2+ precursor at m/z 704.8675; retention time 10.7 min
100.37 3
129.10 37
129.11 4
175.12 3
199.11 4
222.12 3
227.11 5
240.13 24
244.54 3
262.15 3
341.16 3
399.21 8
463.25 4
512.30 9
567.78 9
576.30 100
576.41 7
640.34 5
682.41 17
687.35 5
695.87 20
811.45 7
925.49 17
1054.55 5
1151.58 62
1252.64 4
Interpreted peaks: 175.12 -> y1 +R; 262.15 -> y2 +S; 399.21 -> y3 +H; 512.30 -> y4 +I; 682.41 -> y6 +GL; 811.45 -> y7 +E; 925.49 -> y8 +N; 463.25 -> y8(2+); 1054.55 -> y9 +E; 1151.58 -> y10 +P; 576.30 -> y10(2+); 640.34 -> y11(2+) +K; 567.78 -> y10-NH3(2+); 240.13 -> b2-H2O; 695.87 -> prec-H2O(2+); 199.11 -> internal PE-CO; 227.11 -> internal PE; 129.11 -> imm(R)
Top candidate: EKPENEGLIHSR
Conf.: very strong, 99%
Molecular formula: C59H97N19O21
Calculated mass: 1407.7106 Da
Precursor mass error: +7.0 ppm
Matched intensity: 82%
Bond coverage: 10 of 11
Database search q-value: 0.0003
Source protein: succinate dehydrogenase (C3Y92_04765, A0A4P6HHJ3)
Position in protein: 128-139
Measured neutral mass: 1407.720 Da
Specificity: one end was not made by the enzyme

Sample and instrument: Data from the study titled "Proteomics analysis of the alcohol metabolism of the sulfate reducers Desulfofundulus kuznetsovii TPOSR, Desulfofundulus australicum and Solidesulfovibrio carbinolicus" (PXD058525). Experimental condition: material: cells; genotype: wild type; treatment: electron donor: methanol; dose: 20 mM; medium: sulfate basal medium with cobalt and vitamin B12; time: mid-exponential phase. Digestion was done with trypsin. Spectra from Orbitrap Exploris 480, fragmentation method HCD.